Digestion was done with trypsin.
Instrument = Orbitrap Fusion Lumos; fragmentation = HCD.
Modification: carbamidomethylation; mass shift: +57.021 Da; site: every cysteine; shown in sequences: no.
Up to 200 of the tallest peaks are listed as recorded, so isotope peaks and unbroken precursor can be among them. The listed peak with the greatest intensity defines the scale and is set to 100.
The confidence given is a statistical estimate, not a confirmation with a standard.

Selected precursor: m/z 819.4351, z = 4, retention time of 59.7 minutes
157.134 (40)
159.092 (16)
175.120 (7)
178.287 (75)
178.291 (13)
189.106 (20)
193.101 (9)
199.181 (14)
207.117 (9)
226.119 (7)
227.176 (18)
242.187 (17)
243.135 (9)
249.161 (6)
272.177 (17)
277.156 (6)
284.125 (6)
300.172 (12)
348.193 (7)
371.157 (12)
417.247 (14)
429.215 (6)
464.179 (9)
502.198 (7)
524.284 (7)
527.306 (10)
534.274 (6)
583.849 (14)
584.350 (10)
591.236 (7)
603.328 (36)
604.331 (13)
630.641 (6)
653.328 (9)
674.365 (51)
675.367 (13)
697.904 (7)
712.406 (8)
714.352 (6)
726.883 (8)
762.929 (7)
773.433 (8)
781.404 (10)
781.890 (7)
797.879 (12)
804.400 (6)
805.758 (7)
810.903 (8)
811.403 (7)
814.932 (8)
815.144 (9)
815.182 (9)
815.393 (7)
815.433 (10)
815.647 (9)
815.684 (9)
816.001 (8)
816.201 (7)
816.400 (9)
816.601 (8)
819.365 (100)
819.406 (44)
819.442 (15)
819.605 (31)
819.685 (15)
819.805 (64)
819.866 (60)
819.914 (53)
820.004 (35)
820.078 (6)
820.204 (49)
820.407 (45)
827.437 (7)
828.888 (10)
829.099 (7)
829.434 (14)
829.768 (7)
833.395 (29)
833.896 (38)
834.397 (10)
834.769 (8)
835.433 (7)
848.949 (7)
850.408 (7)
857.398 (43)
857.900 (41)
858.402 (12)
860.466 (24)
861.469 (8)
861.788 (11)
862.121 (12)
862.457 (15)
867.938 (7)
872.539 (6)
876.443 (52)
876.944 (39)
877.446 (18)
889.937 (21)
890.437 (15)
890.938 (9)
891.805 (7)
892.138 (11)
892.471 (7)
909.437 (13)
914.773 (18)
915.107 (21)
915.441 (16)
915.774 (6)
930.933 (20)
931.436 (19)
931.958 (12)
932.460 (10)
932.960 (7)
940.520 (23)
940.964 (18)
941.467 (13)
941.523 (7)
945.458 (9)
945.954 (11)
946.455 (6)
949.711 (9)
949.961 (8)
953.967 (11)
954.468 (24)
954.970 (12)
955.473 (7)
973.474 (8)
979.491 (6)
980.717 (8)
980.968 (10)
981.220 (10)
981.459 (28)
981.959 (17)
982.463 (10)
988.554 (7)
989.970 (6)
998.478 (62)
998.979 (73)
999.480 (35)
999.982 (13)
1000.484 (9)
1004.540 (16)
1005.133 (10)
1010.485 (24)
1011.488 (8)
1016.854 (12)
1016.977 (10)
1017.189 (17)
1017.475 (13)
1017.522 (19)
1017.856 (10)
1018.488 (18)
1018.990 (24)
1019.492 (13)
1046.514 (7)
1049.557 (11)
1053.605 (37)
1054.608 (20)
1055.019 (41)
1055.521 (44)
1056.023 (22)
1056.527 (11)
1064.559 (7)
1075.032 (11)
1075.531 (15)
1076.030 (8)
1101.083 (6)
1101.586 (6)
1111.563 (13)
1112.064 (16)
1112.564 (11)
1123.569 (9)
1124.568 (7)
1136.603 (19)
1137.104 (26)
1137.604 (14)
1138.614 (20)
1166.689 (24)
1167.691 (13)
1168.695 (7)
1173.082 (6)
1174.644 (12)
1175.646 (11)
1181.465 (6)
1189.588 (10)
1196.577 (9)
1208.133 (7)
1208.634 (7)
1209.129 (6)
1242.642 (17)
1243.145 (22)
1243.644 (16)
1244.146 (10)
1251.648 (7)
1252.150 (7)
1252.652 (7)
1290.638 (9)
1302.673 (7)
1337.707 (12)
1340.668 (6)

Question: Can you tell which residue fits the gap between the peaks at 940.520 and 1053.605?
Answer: For a gap of 113.085, the match is leucine or isoleucine (L/I), with residue mass 113.084.

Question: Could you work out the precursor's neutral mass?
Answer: Mass (neutral) 3273.711 Da, computed as (m/z − 1.00728) × 4.

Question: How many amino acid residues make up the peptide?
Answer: It has 28 residues.

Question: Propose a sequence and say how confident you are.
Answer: LLLEKPDMLLLDEPTNHLDAE(+14.02)SVAWLER
Reliability: strong, 85%

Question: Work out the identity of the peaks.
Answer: 159.092 immonium W | 175.120 y1 | 199.181 a2 | 227.176 b2 | 417.247 y3 | 429.215 internal-WLE | 527.306 b9^2+ | 583.849 b10^2+ | 584.350 b10^2+ 13C | 603.328 y4 | 604.331 y4 13C | 674.365 y5 | 675.367 y5 13C | 697.904 b12^2+ | 773.433 y6 | 805.758 b21^3+ | 814.932 parent-H2O^4+ | 815.182 parent-NH3^4+ | 815.433 parent-NH3^4+ 13C | 815.684 parent-NH3^4+ 13C2 | 834.769 b22^3+ | 860.466 y7 | 861.469 y7 13C | 876.443 y15^2+ | 876.944 y15^2+ 13C | 877.446 y15^2+ 13C2 | 931.958 y16-H2O^2+ | 932.460 y16-H2O^2+ 13C | 932.960 y16-H2O^2+ 13C2 | 940.520 b8 | 940.964 y16^2+ | 941.467 y16^2+ 13C | 941.523 b8 13C | 989.970 y17-NH3^2+ | 998.478 y17^2+ | 998.979 y17^2+ 13C | 999.480 y17^2+ 13C2 | 999.982 y17^2+ 13C3 | 1016.854 y26^3+ | 1017.189 y26^3+ 13C | 1017.522 y26^3+ 13C2 | 1017.856 y26^3+ 13C3 | 1046.514 y18-NH3^2+ | 1053.605 b9 | 1054.608 b9 13C | 1055.019 y18^2+ | 1055.521 y18^2+ 13C | 1056.023 y18^2+ 13C2 | 1056.527 y18^2+ 13C3 | 1101.083 b19^2+ | 1101.586 b19^2+ 13C | 1111.563 y19^2+ | 1112.064 y19^2+ 13C | 1112.564 y19^2+ 13C2 | 1136.603 b20^2+ | 1137.104 b20^2+ 13C | 1137.604 b20^2+ 13C2 | 1166.689 b10 | 1167.691 b10 13C | 1168.695 b10 13C2 | 1189.588 y10 | 1208.133 b21^2+ | 1208.634 b21^2+ 13C | 1209.129 b21^2+ 13C2 | 1242.642 b22-H2O^2+ | 1243.145 b22-H2O^2+ 13C | 1243.644 b22-H2O^2+ 13C2 | 1244.146 b22-H2O^2+ 13C3 | 1251.648 b22^2+ | 1252.150 b22^2+ 13C | 1252.652 b22^2+ 13C2 | 1302.673 y11

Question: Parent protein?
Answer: Energy-dependent translational throttle protein EttA (ettA, P0A9W4), residues 176 to 203.

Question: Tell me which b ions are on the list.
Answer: b2, b8, b9, b10, b12, b19, b20, b21 and b22.